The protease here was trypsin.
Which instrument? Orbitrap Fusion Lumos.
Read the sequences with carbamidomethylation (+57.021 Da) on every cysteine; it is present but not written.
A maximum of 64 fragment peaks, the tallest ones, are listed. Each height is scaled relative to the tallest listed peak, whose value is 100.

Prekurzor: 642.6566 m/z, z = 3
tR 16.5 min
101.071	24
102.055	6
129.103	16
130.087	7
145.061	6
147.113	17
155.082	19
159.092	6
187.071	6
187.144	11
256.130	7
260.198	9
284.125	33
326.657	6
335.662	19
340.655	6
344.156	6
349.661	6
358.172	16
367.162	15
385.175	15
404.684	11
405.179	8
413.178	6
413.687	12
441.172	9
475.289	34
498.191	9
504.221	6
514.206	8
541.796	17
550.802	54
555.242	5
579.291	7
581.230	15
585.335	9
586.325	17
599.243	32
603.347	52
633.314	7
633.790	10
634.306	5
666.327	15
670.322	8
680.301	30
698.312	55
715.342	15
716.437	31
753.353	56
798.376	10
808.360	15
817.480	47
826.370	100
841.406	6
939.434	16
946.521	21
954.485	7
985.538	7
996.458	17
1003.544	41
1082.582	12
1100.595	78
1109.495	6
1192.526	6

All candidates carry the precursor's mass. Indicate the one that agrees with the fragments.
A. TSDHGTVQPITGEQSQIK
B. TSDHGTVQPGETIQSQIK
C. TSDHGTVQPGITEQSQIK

Answer: B (TSDHGTVQPGETIQSQIK).

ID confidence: 99%
Fragment matches: 147.11 y1 | 260.20 y2 | 475.29 y4 | 603.35 y5 | 716.44 y6 | 817.48 y7 | 946.52 y8 | 1003.54 y9 | 1100.60 y10 | 550.80 y10++ | 441.17 b4 | 498.19 b5 | 599.24 b6 | 698.31 b7 | 349.66 b7++ | 826.37 b8 | 413.69 b8++ | 1109.50 b11 | 555.24 b11++ | 129.10 y1-H2O | 130.09 y1-NH3 | 585.34 y5-H2O | 586.33 y5-NH3 | 985.54 y9-H2O | 1082.58 y10-H2O | 541.80 y10-H2O++ | 581.23 b6-H2O | 680.30 b7-H2O | 340.66 b7-H2O++ | 808.36 b8-H2O | 404.68 b8-H2O++ | 405.18 b8-NH3++ | 1192.53 b12-H2O | 413.18 a4 | 670.32 a7 | 798.38 a8 | 155.08 int PG | 187.07 int GE | 284.13 int PGE | 344.16 int QSQ | 385.18 int PGET | 101.07 immonium Q | 102.06 immonium E